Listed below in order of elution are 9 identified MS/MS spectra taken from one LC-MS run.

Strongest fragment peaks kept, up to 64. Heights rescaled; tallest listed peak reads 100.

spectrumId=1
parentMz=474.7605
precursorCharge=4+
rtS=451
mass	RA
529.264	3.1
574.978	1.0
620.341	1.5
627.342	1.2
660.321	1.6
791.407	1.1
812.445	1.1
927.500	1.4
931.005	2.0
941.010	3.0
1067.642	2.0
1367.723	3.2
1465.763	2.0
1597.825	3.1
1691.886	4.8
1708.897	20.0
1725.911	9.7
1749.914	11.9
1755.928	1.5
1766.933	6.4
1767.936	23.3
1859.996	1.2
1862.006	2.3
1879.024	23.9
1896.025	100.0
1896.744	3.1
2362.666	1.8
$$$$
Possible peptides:
- GISRDNWHKRRKTGGK | 90%
PTMs: none | Backbone bonds with an ion: 4 of 15 | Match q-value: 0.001 | Source protein: Small ribosomal subunit protein eS8 (RPS8, P62241)
Assignments:
b5 529.26
y9 1067.64
y12-NH3 1465.76
y14-NH3 1708.90
y14 1725.91
b15 1749.91
p 1896.03

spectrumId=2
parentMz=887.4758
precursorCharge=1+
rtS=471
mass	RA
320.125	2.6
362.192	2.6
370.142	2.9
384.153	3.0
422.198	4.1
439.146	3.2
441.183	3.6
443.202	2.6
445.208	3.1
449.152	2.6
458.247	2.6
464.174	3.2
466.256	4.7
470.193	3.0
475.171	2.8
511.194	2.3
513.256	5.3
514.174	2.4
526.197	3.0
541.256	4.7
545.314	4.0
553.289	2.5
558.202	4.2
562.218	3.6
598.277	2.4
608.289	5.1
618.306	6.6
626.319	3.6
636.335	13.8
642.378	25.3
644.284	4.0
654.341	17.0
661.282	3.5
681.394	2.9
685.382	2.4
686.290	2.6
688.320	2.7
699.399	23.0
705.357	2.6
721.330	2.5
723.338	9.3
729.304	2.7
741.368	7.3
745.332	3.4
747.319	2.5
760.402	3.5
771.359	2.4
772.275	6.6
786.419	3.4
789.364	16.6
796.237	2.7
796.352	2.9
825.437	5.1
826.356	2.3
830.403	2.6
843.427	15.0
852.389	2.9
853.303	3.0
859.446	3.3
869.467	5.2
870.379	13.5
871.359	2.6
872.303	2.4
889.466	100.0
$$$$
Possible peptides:
- TSGPPTISK | 99%
PTMs: none | Backbone bonds with an ion: 7 of 8 | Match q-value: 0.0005 | Source protein: Melanoma-associated antigen E1 (MAGEE1, Q9HCI5)
Assignments:
b5-H2O 422.20
a6 513.26
b6 541.26
y5 545.31
b7-H2O 636.34
y6 642.38
b7 654.34
y7-H2O 681.39
y7 699.40
b8 741.37
y8 786.42
p-H2O 869.47

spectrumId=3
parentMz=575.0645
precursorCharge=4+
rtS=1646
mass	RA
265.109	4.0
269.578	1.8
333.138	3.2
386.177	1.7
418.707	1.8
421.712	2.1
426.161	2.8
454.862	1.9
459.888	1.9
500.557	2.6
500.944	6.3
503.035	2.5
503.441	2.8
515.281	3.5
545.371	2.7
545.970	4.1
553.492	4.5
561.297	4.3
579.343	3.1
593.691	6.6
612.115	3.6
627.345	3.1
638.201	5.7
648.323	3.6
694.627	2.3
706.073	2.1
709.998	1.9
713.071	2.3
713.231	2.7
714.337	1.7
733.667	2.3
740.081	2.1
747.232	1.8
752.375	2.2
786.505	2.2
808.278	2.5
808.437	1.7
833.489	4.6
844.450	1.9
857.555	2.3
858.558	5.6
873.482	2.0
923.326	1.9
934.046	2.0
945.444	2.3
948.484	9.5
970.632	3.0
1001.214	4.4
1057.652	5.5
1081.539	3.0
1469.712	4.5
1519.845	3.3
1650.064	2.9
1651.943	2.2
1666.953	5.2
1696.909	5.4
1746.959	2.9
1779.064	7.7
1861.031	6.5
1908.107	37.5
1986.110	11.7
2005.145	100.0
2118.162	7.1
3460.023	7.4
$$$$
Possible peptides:
- YEPEISRLHDSLAIERKIK | 90%
PTMs: none | Backbone bonds with an ion: 8 of 18 | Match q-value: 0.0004 | Source protein: Signal peptidase complex subunit 2 (SPCS2, Q15005)
Assignments:
a2 265.11
y15+++ 593.69
y6 786.51
y14++ 833.49
y7 857.56
y8 970.63
y9 1057.65
y15 1779.06
y16 1908.11
y17 2005.15

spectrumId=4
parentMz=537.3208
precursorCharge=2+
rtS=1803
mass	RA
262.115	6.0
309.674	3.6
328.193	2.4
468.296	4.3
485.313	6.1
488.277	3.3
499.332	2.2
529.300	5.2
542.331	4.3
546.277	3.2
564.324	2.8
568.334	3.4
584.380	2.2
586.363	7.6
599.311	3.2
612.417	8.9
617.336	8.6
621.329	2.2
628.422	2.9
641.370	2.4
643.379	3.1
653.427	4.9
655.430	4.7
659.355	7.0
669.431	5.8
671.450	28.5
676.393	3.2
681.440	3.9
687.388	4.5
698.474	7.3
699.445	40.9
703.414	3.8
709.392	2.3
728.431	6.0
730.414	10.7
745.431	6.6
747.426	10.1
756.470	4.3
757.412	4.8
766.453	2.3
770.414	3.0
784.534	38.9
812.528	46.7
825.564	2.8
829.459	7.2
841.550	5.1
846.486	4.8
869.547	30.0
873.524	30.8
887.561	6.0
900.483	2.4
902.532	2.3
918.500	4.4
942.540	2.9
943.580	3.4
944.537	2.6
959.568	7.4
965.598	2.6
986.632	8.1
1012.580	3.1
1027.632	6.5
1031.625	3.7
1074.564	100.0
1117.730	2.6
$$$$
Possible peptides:
- SLKRTIIGW | 99%
PTMs: none | Backbone bonds with an ion: 7 of 8 | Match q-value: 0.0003 | Source protein: TPR and ankyrin repeat-containing protein 1 (TRANK1, O15050)
Assignments:
y2 262.12
b4-NH3 468.30
b4 485.31
y4 488.28
internal LKRT 499.33
b5 586.36
a6 671.45
b6-H2O 681.44
b6 699.45
y6 745.43
a7 784.53
b7 812.53
a8 841.55
b8 869.55
y7 873.52

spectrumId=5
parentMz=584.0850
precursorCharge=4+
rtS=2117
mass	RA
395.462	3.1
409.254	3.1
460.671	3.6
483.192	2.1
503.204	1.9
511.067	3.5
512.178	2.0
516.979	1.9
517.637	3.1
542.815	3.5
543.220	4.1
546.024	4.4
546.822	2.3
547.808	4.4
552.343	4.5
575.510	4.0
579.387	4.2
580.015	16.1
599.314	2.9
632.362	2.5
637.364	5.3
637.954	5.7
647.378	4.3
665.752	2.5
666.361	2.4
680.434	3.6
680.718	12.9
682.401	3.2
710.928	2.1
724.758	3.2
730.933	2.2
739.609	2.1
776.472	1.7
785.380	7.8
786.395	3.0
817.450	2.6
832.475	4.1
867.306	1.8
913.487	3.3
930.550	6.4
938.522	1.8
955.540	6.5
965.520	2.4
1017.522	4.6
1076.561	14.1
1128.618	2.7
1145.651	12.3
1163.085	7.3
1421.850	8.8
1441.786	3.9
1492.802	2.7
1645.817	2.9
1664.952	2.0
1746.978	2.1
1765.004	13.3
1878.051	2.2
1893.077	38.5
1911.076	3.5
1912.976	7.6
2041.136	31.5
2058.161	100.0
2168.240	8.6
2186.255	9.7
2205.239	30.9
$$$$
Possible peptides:
- KFPGRQKIHISKKWGFTKF | 99%
PTMs: none | Backbone bonds with an ion: 9 of 18 | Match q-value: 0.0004
Assignments:
b13+++ 516.98
b9++ 546.82
y5 599.31
b17+++ 680.72
b12++ 710.93
y6 785.38
y6 isotope 786.40
y7 913.49
y9 1128.62
y17-NH3 2041.14
y17 2058.16
b18 2168.24
y18 2205.24

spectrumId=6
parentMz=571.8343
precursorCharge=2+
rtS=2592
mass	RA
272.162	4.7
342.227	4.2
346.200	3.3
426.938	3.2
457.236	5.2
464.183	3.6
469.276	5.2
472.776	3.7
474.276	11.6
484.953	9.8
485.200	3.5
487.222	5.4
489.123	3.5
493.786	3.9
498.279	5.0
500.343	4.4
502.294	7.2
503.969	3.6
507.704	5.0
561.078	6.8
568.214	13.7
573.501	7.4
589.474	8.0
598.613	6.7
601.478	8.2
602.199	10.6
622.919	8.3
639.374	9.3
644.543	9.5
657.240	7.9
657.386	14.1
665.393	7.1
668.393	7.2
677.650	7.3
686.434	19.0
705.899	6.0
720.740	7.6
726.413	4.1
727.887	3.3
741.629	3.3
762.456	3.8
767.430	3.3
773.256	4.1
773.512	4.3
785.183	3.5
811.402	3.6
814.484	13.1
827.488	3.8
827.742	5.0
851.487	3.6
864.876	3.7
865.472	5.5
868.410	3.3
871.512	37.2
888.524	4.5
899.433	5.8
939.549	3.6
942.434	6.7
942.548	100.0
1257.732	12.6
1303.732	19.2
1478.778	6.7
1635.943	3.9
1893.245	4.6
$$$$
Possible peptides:
- TVAGQIVLRW | 99%
PTMs: none | Backbone bonds with an ion: 5 of 9 | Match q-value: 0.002 | Source protein: Large neutral amino acids transporter small subunit 2 (SLC7A8, Q9UHI5)
Assignments:
b3 272.16
b5 457.24
y3 474.28
y5 686.43
y6 814.48
y7 871.51
y8 942.55

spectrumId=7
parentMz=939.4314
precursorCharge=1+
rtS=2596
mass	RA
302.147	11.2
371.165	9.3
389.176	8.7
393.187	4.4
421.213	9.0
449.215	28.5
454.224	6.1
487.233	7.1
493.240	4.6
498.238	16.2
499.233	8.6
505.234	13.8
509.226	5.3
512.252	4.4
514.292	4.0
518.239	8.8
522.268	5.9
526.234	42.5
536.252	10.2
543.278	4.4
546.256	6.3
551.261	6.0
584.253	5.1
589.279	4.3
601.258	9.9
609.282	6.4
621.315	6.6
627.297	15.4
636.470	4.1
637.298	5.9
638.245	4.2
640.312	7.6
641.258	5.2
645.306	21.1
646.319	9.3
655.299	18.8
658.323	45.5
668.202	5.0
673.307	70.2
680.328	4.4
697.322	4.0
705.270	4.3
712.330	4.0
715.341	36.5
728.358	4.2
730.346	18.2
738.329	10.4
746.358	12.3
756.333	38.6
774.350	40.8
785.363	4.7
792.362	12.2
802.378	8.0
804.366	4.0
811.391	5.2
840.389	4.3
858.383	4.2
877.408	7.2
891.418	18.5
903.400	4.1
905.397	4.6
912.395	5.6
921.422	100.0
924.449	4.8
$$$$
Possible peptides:
- HSGPFFTF | 99%
PTMs: none | Backbone bonds with an ion: 6 of 7 | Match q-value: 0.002 | Source protein: DnaJ homolog subfamily B member 2 (DNAJB2, P25686)
Assignments:
internal GPF 302.15
internal SGPF 389.18
internal GPFF 449.22
internal PFFT 493.24
a5 498.24
a5 isotope 499.23
b5 526.23
y5-H2O 640.31
a6 645.31
a6 isotope 646.32
b6-H2O 655.30
y5 658.32
b6 673.31
y6-H2O 697.32
y6 715.34
a7 746.36
b7-H2O 756.33
b7 774.35
y7 802.38
p-H2O 921.42

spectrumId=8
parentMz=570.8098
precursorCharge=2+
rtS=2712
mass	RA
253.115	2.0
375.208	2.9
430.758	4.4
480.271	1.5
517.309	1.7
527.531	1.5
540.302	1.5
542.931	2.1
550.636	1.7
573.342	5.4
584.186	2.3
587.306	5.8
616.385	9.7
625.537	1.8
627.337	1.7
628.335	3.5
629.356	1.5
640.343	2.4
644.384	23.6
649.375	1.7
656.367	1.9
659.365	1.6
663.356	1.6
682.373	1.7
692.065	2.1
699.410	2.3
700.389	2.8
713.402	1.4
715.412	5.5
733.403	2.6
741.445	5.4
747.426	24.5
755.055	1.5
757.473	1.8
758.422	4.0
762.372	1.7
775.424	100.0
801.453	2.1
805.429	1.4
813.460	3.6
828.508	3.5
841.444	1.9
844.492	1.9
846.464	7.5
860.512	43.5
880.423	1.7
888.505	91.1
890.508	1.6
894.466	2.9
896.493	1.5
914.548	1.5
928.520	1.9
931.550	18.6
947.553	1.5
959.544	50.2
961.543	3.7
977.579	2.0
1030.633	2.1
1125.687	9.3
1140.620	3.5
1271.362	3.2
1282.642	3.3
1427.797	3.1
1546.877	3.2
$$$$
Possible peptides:
- FVRIGAMLAY | 99%
PTMs: none | Backbone bonds with an ion: 6 of 9 | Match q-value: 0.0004
Assignments:
y2 253.12
b9++ 480.27
b5 573.34
a6 616.39
b6-NH3 627.34
b6 644.38
a7 747.43
b7 775.42
a8 860.51
b8 888.51
y8 894.47
a9 931.55
b9 959.54
p 1140.62

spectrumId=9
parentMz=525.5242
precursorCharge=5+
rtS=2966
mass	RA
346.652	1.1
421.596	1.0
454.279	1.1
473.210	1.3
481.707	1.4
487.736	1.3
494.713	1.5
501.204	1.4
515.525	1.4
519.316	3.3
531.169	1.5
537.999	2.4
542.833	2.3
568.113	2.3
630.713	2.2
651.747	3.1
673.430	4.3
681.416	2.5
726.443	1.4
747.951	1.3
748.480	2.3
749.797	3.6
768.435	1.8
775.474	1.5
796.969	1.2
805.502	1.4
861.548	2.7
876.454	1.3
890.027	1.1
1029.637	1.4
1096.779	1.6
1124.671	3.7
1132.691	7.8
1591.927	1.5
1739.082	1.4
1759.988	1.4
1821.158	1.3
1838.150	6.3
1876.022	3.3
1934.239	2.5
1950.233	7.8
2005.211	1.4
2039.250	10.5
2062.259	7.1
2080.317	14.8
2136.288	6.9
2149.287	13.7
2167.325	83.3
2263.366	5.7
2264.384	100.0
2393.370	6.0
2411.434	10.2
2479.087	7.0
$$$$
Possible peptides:
- LVFPSEIVGKRIRVKLDGSRLIK | 90%
PTMs: none | Backbone bonds with an ion: 8 of 22 | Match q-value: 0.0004 | Source protein: Small ribosomal subunit protein eS7 (RPS7, P62081)
Assignments:
y6 673.43
b7-H2O 768.44
y15-NH3++ 861.55
y9 1029.64
y20++ 1132.69
y15 1739.08
y16-NH3 1821.16
y16 1838.15
y17-NH3 1934.24
y18-H2O 2062.26
y18 2080.32
y19-H2O 2149.29
y19 2167.33
y20 2264.38
y21 2411.43

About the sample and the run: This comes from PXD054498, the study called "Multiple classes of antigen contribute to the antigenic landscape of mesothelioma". Source organism: Homo sapiens. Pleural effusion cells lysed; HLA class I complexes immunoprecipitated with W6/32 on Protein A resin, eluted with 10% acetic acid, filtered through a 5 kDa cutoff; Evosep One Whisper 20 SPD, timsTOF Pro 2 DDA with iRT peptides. Sample conditions: material: pleural effusion cells; clinical group: epithelioid malignant pleural mesothelioma; extract: HLA class I peptides (W6/32 immunoprecipitation). Data were acquired on peptides that had not been treated with a protease. These spectra were measured on Bruker Daltonics timsTOF series.